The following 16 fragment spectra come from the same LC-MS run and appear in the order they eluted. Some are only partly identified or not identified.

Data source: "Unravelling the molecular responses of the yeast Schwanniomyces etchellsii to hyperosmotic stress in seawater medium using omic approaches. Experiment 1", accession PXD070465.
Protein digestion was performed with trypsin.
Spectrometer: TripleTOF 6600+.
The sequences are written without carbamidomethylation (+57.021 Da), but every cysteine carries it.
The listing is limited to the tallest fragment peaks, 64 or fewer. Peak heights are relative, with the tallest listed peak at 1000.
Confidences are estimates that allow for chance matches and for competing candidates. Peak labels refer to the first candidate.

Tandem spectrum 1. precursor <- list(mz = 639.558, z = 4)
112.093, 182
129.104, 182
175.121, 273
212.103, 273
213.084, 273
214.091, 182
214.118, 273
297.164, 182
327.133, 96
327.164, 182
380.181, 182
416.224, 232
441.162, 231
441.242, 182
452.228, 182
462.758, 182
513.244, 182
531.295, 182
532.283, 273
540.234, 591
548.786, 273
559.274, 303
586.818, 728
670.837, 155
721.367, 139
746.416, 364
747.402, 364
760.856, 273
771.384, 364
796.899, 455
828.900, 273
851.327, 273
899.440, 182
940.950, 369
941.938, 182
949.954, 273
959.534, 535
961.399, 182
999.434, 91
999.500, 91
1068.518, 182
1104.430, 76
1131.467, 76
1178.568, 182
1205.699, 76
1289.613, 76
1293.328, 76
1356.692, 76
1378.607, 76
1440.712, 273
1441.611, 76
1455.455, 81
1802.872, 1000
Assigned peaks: 175.121 is y1 +R, 532.283 is y4 +DKN, 462.758 is y8++, 548.786 is y10++ +AT, 1440.712 is y13 +TNE, 771.384 is y14++ +T, 828.900 is y15++ +D, 949.954 is y18++ +GNA, 999.500 is y19++ +V, 940.950 is y18-H2O++, 1068.518 is y21-H2O++, 327.133 is b3-H2O, 540.234 is b6-H2O, 1441.611 is b15-H2O, 214.118 is internal GGV
ID: DTQGGVVGNADTTNEATAAHLDKNR
Posterior probability: 90%
Other candidates: n/a

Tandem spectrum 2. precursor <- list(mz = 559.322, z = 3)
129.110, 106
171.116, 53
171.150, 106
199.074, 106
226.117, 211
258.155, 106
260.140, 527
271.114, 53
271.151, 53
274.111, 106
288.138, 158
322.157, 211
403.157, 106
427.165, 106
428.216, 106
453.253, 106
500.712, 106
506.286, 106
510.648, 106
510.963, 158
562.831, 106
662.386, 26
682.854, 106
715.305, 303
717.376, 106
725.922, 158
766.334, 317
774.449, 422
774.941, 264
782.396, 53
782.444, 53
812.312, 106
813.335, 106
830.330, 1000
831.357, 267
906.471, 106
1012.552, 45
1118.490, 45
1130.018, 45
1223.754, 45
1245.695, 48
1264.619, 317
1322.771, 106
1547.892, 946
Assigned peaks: 506.286 is y10++, 562.831 is y11++ +L, 1322.771 is y13 +VV, 725.922 is y14++ +Q, 1547.892 is y15 +P, 774.449 is y15++, 226.117 is b3 +GAP, 453.253 is b5 +QV
ID: GAPQVVLHGSALEAAKK
Posterior probability: 90%
Other candidates: n/a

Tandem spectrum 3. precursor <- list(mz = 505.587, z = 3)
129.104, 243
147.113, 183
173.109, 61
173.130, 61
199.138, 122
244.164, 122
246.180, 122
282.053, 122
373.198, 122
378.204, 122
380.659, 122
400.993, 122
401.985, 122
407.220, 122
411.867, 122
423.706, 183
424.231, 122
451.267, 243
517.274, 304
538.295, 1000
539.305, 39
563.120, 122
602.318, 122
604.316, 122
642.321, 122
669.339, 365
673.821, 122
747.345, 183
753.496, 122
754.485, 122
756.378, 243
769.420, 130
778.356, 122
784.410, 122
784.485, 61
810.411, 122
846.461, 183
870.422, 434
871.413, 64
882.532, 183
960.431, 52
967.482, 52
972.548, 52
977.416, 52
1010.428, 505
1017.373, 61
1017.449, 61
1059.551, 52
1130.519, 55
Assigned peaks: 451.267 is y3 +LYR, 538.295 is y4 +S, 669.339 is y5 +M, 756.378 is y6 +S, 870.422 is y7 +N, 517.274 is b4, 423.706 is b7++ +QNS, 960.431 is b8-NH3
ID: KQM[+15.9949]LQNSMSLYR
Posterior probability: 99%
Other candidates: n/a

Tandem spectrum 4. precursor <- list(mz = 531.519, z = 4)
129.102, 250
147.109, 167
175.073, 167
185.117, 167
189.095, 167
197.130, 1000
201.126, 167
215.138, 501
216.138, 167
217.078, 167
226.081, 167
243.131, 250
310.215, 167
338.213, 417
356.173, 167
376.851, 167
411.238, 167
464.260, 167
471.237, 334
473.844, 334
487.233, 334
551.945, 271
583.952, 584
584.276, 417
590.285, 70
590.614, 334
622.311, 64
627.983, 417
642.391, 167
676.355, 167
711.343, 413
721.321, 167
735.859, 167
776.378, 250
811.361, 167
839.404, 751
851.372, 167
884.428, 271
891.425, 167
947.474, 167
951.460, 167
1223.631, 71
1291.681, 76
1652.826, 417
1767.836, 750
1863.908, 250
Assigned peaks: 711.343 is y5, 356.173 is y5++, 839.404 is y6 +Q, 776.378 is y12++, 1652.826 is y13 +T, 1767.836 is y14 +D, 884.428 is y14++, 243.131 is b2 +EL, 471.237 is b4 +LD, 129.102 is y1-H2O, 1863.908 is y15-NH3, 338.213 is b3-H2O, 215.138 is a2
ID: ELLDTNRINQSQYHTYK
Posterior probability: 90%
Other candidates: n/a

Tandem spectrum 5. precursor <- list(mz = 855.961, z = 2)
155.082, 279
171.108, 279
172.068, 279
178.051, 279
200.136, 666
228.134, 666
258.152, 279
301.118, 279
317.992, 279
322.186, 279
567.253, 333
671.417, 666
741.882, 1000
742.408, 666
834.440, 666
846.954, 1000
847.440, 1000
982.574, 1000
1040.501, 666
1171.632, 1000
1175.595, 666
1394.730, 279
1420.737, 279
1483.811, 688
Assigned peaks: 671.417 is y6, 982.574 is y9 +PVD, 1483.811 is y14, 742.408 is y14++, 228.134 is b2 +NI, 1040.501 is b10, 1394.730 is b13 +LQL, 200.136 is a2, 846.954 is prec-H2O++, 847.440 is prec-NH3++
ID: NINSGDKPVDLQLAAR
Posterior probability: 90%
Other candidates: n/a

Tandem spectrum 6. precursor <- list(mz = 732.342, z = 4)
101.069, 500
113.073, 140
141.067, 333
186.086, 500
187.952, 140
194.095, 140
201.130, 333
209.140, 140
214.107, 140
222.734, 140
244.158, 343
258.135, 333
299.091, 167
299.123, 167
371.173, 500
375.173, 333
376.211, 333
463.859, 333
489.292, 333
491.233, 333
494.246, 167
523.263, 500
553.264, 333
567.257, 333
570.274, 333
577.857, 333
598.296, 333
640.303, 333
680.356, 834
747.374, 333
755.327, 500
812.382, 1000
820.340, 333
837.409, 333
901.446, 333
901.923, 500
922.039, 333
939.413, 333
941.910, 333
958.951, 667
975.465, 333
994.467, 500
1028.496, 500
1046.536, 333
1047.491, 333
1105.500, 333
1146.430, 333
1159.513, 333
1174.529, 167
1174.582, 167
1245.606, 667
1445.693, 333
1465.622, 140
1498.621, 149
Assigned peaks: 975.465 is y8, 1174.582 is y10 +QA, 1245.606 is y11 +A, 1445.693 is y13 +SI, 837.409 is y15++ +NN, 901.446 is y16++ +Q, 958.951 is y17++ +D, 994.467 is y18++ +A, 186.086 is b2 +AN, 371.173 is b4 +AN, 939.413 is b9, 567.257 is y5-NH3, 1028.496 is y9-H2O
ID: ANANPSQQQADQNNSIAQAYLDQSGHR
Posterior probability: 90%
Other candidates: n/a

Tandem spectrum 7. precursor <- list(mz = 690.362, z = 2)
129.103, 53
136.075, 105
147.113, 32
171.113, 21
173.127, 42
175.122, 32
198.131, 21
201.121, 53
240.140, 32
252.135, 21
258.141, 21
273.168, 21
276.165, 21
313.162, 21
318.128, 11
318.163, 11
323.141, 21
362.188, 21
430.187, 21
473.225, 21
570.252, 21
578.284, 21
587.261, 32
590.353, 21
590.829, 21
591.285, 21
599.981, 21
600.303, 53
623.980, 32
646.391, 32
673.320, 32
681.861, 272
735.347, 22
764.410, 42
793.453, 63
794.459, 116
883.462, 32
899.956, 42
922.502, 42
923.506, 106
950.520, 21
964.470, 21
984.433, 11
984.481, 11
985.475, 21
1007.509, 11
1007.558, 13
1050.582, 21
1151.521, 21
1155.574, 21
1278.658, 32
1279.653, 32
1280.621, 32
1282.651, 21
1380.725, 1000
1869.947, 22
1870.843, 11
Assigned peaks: 175.122 is y1 +R, 276.165 is y2 +T, 646.391 is y6, 793.453 is y7 +F, 922.502 is y8 +E, 1050.582 is y9 +K, 587.261 is b5, 570.252 is b5-NH3, 681.861 is prec-NH3++
ID: EAEKEFGSLLTR
Posterior probability: 99%
Other candidates: n/a

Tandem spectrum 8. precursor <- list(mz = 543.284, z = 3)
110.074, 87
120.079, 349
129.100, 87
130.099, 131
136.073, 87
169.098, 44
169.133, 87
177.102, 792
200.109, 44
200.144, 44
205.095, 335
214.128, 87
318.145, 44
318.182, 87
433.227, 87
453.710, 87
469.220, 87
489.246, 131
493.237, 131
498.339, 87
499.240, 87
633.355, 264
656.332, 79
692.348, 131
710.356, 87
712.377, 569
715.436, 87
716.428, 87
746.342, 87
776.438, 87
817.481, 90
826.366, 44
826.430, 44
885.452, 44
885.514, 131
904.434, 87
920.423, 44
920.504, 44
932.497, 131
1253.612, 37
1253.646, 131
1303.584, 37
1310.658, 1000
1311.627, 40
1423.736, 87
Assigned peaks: 633.355 is y6, 817.481 is y8 +AI, 932.497 is y9 +D, 1253.646 is y12 +GTY, 1310.658 is y13 +G, 1423.736 is y14 +I, 712.377 is y14++, 205.095 is b2 +GF, 318.182 is b3 +I, 177.102 is a2, 120.079 is imm. F, 136.073 is imm. Y
ID: GFIGGTYDAIDGSVKK
Posterior probability: 90%
Other candidates: n/a

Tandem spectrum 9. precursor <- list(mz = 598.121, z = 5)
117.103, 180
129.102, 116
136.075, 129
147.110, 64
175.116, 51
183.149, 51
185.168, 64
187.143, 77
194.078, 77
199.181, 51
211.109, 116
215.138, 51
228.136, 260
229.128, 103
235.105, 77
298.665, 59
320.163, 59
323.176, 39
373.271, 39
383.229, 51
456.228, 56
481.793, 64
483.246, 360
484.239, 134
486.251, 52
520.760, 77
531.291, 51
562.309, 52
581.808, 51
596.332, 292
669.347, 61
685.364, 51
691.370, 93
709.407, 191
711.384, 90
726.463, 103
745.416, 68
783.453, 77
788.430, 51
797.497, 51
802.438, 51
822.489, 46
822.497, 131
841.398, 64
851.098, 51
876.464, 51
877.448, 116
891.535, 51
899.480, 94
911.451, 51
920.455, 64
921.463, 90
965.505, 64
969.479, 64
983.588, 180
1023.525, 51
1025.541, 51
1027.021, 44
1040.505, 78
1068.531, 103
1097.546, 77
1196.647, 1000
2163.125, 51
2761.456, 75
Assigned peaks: 175.116 is y1 +R, 483.246 is y4 +GNH, 596.332 is y5 +I, 298.665 is y5++, 709.407 is y6 +I, 822.497 is y7 +I, 228.136 is b2 +VQ, 788.430 is b7, 211.109 is b2-NH3, 320.163 is internal VYG, 136.075 is imm. Y
ID: VQPLHNVYGEIEGEKKDEVIIIGNHR
Posterior probability: 90%
Other candidates: n/a

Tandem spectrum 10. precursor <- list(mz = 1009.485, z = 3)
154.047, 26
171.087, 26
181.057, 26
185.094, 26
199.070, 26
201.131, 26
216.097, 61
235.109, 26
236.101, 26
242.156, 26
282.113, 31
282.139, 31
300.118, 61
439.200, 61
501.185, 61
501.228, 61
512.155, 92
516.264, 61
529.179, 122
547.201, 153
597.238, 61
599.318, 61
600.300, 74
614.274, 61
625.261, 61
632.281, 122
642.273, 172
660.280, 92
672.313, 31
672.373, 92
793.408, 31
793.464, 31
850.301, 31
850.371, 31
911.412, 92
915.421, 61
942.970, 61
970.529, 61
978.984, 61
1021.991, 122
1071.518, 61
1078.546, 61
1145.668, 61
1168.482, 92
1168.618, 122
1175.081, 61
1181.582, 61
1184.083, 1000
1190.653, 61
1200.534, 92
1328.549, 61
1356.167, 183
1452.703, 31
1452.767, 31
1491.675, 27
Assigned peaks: 672.373 is y6, 970.529 is y9 +NLA, 1168.618 is y11 +PT, 1452.767 is y13 +FH, 1184.083 is y22++, 216.097 is b2 +SQ, 547.201 is b5 +TDD, 660.280 is b6 +I, 1175.081 is y22-H2O++, 199.070 is b2-NH3, 300.118 is b3-NH3, 529.179 is b5-H2O, 642.273 is b6-H2O, 185.094 is internal PS
ID: SQTDDIPDLSASESQFHPTNLAPSEALR
Posterior probability: 90%
Other candidates: n/a

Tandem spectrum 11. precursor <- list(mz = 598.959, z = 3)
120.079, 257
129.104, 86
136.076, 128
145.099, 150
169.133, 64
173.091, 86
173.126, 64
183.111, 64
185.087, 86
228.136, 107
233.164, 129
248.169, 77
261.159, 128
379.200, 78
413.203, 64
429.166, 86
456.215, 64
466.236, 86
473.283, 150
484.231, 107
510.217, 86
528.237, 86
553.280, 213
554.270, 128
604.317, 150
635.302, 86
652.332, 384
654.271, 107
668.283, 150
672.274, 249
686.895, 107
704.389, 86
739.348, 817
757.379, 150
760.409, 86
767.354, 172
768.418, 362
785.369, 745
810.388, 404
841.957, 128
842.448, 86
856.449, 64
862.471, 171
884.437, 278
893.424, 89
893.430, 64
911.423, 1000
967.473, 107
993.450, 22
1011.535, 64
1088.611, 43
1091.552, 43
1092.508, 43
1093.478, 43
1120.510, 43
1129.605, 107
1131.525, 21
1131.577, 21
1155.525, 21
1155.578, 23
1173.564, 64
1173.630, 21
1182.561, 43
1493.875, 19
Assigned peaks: 379.200 is y3 +MTK, 739.348 is y6 +SCL, 810.388 is y7 +A, 911.423 is y8 +T, 456.215 is y8++, 429.166 is b4, 528.237 is b5 +V, 672.274 is b7 +SG, 785.369 is b8 +L, 884.437 is b9 +V, 129.104 is y1-H2O, 635.302 is y5-NH3, 893.424 is y8-H2O, 553.280 is y10-H2O++, 510.217 is b5-H2O, 654.271 is b7-H2O, 767.354 is b8-H2O, 967.473 is b10-H2O, 145.099 is internal TA-CO, 173.091 is internal TA
ID: SPEDVSGLVTASCLMTK
Posterior probability: 99%
Other candidates: n/a

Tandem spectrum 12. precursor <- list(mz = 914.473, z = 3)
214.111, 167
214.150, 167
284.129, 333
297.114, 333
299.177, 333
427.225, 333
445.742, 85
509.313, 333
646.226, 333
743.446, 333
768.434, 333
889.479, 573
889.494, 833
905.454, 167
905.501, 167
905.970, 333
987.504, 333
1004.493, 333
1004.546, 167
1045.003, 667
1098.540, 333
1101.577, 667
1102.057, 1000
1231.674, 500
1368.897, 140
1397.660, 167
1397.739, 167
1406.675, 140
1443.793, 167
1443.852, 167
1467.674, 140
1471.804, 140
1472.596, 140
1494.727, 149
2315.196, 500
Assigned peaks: 889.494 is y8, 1231.674 is y11 +QVD, 1443.793 is y13 +VL, 987.504 is y17++, 1045.003 is y18++ +D, 1101.577 is y19++ +I, 2315.196 is y20 +L, 299.177 is b3 +LGQ, 427.225 is b4 +Q, 768.434 is b7 +LID, 1397.660 is b12
ID: LGQQLIDNCQQVLQVDPAFKDVGR
Posterior probability: 90%
Other candidates: n/a

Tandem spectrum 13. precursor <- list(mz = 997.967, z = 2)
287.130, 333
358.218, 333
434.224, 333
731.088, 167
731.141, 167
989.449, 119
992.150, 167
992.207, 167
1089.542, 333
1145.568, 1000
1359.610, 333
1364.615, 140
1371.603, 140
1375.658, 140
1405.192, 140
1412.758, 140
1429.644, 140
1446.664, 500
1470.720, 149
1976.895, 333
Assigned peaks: 434.224 is y3 +CVR, 1359.610 is y11, 1446.664 is y12 +S, 287.130 is b3 +QGT, 1429.644 is y12-NH3, 989.449 is prec-NH3++
ID: QGTVYSDVGSYYLQCVR
Posterior probability: 90%
Other candidates: n/a

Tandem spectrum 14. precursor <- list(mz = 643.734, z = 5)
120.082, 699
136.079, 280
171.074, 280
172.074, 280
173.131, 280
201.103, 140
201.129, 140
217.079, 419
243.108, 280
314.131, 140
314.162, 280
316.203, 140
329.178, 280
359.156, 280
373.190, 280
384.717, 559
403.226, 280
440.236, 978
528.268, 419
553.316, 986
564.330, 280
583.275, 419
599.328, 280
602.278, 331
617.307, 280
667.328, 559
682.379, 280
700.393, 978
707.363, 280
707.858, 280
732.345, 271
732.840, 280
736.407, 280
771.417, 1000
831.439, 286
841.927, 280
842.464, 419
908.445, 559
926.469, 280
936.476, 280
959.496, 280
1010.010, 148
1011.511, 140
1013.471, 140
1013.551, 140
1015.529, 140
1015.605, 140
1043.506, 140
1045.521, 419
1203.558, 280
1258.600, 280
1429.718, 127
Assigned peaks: 440.236 is y4, 553.316 is y5 +I, 700.393 is y6 +F, 771.417 is y7 +A, 842.464 is y8 +A, 599.328 is y12++, 707.363 is y14++ +SE, 373.190 is b3 +FPQ, 936.476 is b17-NH3++, 243.108 is internal GNA, 120.082 is imm. F, 136.079 is imm. Y, 707.858 is y14++ iso1
ID: FPQFSKPSEGYHGLILSEALGNAAFIGHAR
Posterior probability: 90%
Other candidates: n/a

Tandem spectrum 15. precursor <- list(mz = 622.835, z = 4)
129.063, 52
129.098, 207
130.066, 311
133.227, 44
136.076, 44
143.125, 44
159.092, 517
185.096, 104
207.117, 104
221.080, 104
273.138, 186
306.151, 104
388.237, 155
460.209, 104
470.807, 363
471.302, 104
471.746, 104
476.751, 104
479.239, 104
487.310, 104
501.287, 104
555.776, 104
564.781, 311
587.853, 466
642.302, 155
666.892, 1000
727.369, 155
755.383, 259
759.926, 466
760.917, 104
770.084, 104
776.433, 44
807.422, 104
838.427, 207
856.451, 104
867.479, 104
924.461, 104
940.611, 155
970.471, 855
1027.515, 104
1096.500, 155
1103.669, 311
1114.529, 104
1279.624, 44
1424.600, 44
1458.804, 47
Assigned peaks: 388.237 is y3 +GRR, 487.310 is y4 +V, 940.611 is y9, 470.807 is y9++, 1103.669 is y10 +Y, 587.853 is y11++ +A, 666.892 is y13++ +SA, 759.926 is y14++ +W, 867.479 is y16++ +TN, 642.302 is b6, 755.383 is b7 +L, 970.471 is b9 +TN, 838.427 is b8-H2O, 136.076 is imm. Y, 159.092 is imm. W
ID: YGINHGLTNWSAAYAVGLLVGRR
Posterior probability: 90%
Other candidates: n/a

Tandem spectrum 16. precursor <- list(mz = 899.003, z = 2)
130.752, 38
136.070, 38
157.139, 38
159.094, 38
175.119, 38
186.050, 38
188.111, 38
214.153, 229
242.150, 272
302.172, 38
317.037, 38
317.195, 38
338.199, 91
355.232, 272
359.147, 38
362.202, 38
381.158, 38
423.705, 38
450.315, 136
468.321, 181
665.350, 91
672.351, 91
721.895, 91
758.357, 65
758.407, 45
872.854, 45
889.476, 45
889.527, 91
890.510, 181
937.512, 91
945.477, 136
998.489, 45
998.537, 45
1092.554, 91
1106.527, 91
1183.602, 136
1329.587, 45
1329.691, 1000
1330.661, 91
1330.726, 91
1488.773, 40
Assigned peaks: 1329.691 is y12, 665.350 is y12++, 721.895 is y13++ +L, 242.150 is b2 +QI, 355.232 is b3 +I, 468.321 is b4 +L, 450.315 is b4-H2O, 890.510 is b8-H2O, 214.153 is a2
ID: QIILPDDLNIESVLSK
Posterior probability: 60%
Other candidates: something unlisted (40%)